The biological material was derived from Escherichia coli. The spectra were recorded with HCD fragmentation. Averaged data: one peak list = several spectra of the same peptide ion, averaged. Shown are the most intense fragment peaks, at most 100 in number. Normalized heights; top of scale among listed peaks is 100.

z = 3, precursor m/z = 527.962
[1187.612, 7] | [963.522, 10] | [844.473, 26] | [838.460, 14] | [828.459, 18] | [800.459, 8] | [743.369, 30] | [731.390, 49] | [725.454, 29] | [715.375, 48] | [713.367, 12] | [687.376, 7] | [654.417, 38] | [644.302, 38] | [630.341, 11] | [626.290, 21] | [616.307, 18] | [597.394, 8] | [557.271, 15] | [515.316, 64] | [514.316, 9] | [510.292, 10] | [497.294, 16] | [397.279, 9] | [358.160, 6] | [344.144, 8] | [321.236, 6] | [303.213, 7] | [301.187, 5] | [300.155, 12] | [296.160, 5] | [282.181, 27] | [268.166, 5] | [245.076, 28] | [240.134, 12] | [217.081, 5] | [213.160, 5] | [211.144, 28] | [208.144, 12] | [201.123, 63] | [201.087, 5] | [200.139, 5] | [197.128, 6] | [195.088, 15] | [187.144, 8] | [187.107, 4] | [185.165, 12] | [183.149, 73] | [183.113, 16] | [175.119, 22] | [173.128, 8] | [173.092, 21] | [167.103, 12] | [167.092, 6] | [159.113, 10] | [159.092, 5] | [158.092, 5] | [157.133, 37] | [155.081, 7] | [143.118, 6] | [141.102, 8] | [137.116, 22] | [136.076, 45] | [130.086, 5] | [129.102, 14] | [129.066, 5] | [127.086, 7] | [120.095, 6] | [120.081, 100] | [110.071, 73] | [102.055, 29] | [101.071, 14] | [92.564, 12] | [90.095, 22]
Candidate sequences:
  PIALDEVITDGHK(+8.01)R(+10.01), probability 99%
PTMs: a heavy SILAC label on K13 and a heavy SILAC label on R14
Molecular formula: C56[13C]12H114N14[15N]6O22
Calculated mass: 1580.8641 Da
Backbone bonds with an ion: 9 of 13
Stretches of unproven order: P1-I2, E6-V7, G11-H12, K13-R14
Labelled peaks: 102.055 immonium E | 110.071 immonium H | 183.149 a2 | 211.144 b2 | 282.181 b3 | 300.155 internal-ALD | 321.236 y2 | 344.144 internal-DEV | 358.160 internal-LDE | 510.292 b5 | 515.316 y4 | 630.341 y5 | 731.390 y6 | 844.473 y7 | 1187.612 y10